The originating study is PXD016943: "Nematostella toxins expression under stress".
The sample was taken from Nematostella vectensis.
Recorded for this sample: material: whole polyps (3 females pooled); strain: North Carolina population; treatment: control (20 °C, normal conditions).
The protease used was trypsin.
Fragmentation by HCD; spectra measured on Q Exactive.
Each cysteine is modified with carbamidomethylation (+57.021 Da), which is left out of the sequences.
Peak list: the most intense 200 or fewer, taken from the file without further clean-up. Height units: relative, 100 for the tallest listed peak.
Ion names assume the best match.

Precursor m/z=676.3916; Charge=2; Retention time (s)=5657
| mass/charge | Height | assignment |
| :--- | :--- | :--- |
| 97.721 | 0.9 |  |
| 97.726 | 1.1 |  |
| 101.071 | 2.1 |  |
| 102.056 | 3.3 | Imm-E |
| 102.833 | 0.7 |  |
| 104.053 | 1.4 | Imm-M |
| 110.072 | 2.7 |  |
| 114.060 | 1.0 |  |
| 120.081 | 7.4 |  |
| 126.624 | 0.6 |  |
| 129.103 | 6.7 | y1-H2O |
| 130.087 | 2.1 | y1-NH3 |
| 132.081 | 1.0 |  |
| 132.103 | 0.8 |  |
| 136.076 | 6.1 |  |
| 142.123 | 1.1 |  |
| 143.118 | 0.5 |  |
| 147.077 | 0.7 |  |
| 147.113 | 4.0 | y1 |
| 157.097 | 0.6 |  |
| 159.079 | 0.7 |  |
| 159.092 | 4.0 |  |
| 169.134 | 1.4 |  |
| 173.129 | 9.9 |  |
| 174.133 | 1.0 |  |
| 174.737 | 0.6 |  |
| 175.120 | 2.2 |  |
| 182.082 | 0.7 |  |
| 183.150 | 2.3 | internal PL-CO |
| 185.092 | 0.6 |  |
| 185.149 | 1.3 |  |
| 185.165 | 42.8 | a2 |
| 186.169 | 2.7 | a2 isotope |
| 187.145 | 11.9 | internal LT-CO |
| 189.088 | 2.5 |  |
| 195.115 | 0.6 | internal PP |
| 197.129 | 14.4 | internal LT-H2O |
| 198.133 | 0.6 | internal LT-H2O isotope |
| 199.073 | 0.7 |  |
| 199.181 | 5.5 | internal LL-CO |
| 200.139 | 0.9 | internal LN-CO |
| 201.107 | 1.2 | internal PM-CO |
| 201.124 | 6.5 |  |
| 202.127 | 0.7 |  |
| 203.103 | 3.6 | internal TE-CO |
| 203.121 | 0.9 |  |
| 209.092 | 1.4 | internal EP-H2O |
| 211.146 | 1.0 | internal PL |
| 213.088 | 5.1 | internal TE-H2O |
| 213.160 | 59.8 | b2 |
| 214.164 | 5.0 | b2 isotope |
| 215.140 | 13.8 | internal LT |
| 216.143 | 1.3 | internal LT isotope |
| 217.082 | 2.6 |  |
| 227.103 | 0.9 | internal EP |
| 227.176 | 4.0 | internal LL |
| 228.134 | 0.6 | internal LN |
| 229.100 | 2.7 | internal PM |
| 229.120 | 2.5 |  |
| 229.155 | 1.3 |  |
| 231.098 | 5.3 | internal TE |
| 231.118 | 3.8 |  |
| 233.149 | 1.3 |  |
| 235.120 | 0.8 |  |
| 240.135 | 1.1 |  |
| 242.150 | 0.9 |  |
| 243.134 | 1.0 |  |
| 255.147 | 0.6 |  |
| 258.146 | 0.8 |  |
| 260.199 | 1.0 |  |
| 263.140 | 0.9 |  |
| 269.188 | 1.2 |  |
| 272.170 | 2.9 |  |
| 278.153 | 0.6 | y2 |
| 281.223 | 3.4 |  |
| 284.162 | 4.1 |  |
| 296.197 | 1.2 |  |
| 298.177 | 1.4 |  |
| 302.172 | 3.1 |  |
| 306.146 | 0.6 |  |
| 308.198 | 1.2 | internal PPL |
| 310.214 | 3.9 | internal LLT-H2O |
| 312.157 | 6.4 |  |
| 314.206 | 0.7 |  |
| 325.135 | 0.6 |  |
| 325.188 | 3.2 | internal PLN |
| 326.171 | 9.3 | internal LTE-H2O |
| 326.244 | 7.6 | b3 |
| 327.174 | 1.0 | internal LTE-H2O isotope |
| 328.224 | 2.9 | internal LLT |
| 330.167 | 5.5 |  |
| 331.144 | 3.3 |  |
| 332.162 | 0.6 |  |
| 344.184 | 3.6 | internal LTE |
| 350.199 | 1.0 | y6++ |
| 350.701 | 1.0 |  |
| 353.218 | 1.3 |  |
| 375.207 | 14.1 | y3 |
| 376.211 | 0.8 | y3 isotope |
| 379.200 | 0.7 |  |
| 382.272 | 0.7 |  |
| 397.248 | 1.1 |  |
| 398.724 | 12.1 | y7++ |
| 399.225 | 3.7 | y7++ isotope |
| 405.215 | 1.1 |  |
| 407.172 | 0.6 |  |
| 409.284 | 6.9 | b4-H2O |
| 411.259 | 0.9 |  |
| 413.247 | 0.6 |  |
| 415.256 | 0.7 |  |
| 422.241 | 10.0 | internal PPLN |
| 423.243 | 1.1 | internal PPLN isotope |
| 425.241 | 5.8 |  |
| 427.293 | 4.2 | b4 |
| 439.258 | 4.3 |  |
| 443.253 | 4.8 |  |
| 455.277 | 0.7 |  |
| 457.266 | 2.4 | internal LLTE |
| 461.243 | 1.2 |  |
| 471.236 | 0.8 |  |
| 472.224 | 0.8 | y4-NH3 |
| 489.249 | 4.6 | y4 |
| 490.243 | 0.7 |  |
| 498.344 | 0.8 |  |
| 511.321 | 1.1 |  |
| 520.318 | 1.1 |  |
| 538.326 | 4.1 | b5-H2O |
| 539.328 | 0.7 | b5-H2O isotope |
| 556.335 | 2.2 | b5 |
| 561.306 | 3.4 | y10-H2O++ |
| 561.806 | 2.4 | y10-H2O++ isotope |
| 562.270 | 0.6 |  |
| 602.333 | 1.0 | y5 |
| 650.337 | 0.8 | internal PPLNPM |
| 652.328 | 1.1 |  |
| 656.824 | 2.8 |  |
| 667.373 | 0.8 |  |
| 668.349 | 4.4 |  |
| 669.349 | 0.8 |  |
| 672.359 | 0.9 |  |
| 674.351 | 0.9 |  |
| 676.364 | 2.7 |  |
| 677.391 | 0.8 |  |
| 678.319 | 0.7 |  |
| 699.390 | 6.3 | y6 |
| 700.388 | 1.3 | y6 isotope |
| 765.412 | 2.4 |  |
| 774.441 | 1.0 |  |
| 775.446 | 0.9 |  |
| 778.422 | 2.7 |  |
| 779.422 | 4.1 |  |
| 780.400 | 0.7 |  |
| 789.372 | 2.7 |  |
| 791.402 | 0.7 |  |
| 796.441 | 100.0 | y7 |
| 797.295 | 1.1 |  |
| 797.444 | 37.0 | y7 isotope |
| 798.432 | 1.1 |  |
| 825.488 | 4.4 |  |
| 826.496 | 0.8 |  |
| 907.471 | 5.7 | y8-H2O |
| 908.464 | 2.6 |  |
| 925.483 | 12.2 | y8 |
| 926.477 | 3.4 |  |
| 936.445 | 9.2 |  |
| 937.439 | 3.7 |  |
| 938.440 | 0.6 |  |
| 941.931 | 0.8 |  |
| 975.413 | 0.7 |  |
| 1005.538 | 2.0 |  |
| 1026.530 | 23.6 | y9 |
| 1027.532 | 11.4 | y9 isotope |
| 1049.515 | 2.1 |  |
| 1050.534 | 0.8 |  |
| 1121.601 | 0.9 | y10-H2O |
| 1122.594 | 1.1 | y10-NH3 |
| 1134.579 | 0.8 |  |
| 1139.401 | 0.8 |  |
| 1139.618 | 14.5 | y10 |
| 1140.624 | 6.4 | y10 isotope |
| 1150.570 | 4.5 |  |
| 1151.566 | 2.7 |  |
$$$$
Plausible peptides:
1. VLLTEPPLNPMK (high, 99%)
Precursor error: +7.8 ppm | Explained intensity: 71% | Source protein: Uncharacterized protein (NEMVEDRAFT_v1g186733, A7S7W1) | Location: 107-118 | Order not shown by the fragments: V1-L2